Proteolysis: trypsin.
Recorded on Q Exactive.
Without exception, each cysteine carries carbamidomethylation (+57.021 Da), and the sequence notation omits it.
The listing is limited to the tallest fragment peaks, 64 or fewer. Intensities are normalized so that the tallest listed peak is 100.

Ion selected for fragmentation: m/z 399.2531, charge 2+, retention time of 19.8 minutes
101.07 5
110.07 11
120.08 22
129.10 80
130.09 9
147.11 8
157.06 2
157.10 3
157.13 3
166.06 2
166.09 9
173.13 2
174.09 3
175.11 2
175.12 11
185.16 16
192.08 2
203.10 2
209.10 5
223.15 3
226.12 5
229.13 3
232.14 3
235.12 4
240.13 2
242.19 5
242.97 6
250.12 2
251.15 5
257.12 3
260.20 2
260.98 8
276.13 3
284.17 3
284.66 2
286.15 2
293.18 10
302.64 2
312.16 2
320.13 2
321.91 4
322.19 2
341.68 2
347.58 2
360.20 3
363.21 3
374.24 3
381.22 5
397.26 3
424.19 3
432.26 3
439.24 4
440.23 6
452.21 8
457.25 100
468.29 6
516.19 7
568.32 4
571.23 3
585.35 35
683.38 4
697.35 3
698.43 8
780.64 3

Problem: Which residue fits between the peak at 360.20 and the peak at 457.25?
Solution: That is a gap of 97.05, so it matches proline (P) (residue mass 97.05).

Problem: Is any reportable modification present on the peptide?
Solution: No, none to report.

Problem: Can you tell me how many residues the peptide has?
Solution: A total of 7 residues.

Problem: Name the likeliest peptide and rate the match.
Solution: {"VLKPQGR": 0.99}

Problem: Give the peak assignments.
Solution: 101.07: immonium Q, 175.12: y1, 185.16: a2, 226.12: PQ internal, 229.13: y4^2+, 232.14: y2, 242.19: LK internal, 284.66: y5-NH3^2+, 293.18: y5^2+, 360.20: y3, 439.24: y4-H2O, 440.23: y4-NH3, 457.25: y4, 568.32: y5-NH3, 585.35: y5, 698.43: y6

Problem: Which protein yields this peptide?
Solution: Titin (Ttn, A2ASS6), residues 9671 to 9677.

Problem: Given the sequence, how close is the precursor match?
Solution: m/z calculated: 399.2532. Resulting error: -0.3 ppm.

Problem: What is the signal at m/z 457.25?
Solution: Identity of m/z 457.25: y4 - the last 4 residues (PQGR), charge 1+.

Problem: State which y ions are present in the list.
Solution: y1, y2, y3, y4, y5 and y6.